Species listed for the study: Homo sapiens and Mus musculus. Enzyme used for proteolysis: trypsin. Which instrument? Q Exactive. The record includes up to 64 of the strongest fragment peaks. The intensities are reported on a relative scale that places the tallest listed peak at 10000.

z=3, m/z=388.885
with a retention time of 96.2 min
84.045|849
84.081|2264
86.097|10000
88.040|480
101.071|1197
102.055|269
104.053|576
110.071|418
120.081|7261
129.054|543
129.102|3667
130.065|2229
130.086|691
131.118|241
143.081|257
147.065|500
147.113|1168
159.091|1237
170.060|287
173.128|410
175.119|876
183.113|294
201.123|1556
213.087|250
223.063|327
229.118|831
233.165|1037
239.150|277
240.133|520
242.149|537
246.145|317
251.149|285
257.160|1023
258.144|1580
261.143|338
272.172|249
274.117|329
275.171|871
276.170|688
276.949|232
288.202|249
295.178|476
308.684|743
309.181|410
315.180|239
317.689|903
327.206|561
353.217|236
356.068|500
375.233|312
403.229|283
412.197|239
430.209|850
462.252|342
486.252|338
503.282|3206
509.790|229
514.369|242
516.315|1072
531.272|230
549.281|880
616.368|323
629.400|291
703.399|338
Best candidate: FKWSIDLQK (99%)
Modified residues: none
Matched intensity: 72%
Bond coverage: 6 of 8
Precursor neutral mass: 1163.633 Da
Order not fixed by the main ion series: F1-K2, D6-L7
Identified fragments:
84.045|849 "imm Q-NH3"
84.081|2264 "imm K-NH3"
86.097|10000 "imm L/I"
88.040|480 "imm D"
101.071|1197 "imm Q"
102.055|269 "?"
104.053|576 "?"
110.071|418 "?"
120.081|7261 "imm F"
129.054|543 "?"
129.102|3667 "y1-H2O+"
130.065|2229 "?"
130.086|691 "y1-NH3+"
131.118|241 "?"
143.081|257 "?"
147.065|500 "?"
147.113|1168 "y1+"
159.091|1237 "imm W"
170.060|287 "?"
173.128|410 "internal SI-CO"
175.119|876 "?"
183.113|294 "internal SI-H2O"
201.123|1556 "internal SI"
213.087|250 "?"
223.063|327 "?"
229.118|831 "internal ID"
233.165|1037 "?"
239.150|277 "?"
240.133|520 "?"
242.149|537 "internal LQ"
246.145|317 "?"
251.149|285 "?"
257.160|1023 "y2-H2O+"
258.144|1580 "y2-NH3+"
261.143|338 "?"
272.172|249 "?"
274.117|329 "internal WS"
275.171|871 "y2+"
276.170|688 "b2+"
276.949|232 "?"
288.202|249 "?"
295.178|476 "?"
308.684|743 "y5++"
309.181|410 "?"
315.180|239 "internal KW"
317.689|903 "?"
327.206|561 "?"
353.217|236 "?"
356.068|500 "?"
375.233|312 "?"
403.229|283 "?"
412.197|239 "?"
430.209|850 "?"
462.252|342 "b3+"
486.252|338 "y4-NH3+"
503.282|3206 "y4+"
509.790|229 "?"
514.369|242 "?"
516.315|1072 "?"
531.272|230 "b4-H2O+"
549.281|880 "b4+"
616.368|323 "y5+"
629.400|291 "?"
703.399|338 "y6+"